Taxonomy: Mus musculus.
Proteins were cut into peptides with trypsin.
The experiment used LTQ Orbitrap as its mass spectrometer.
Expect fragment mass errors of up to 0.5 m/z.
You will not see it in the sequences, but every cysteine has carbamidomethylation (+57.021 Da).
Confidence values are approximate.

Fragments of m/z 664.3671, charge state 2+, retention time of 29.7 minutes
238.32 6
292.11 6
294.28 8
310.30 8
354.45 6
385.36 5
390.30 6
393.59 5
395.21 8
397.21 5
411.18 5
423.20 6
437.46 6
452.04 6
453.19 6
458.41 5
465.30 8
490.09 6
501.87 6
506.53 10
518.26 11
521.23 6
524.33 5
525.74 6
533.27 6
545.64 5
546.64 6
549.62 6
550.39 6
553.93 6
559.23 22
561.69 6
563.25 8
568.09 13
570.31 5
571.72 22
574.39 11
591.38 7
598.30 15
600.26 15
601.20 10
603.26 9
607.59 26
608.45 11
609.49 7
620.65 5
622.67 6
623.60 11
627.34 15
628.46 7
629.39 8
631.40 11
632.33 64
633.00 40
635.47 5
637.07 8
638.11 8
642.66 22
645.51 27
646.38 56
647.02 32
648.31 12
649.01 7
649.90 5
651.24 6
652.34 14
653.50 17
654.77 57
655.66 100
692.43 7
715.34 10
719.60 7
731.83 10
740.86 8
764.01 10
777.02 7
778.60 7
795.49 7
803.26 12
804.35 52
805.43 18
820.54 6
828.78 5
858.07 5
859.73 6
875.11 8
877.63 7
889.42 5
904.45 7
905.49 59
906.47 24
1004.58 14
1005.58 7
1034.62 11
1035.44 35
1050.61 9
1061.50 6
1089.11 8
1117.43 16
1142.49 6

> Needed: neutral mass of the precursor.
Multiplying (m/z − 1.00728) by 2 gives a neutral mass of 1326.720 Da.

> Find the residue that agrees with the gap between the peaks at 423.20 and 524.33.
Peak-to-peak difference 101.13; matches threonine (T), residue mass 101.05.

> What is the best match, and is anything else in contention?
LPLVTPHTQCR[+6.0201]
Match confidence: 99%

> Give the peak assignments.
[(395.21, "a4"), (423.20, "b4"), (524.33, "b5"), (559.23, "y9^2"), (570.31, "y4"), (603.26, "b6-H2O"), (655.66, "p-H2O^2"), (804.35, "y6"), (805.43, "y6 iso1"), (905.49, "y7"), (906.47, "y7 iso1"), (1004.58, "y8"), (1005.58, "y8 iso1"), (1117.43, "y9")]

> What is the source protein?
26S proteasome regulatory subunit 4 (Psmc1, P62192), residues 49 to 59.

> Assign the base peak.
Peak at m/z 655.66, assigned p-H2O^2: the whole peptide after loss of water.

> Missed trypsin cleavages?
None.

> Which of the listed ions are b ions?
b4 and b5.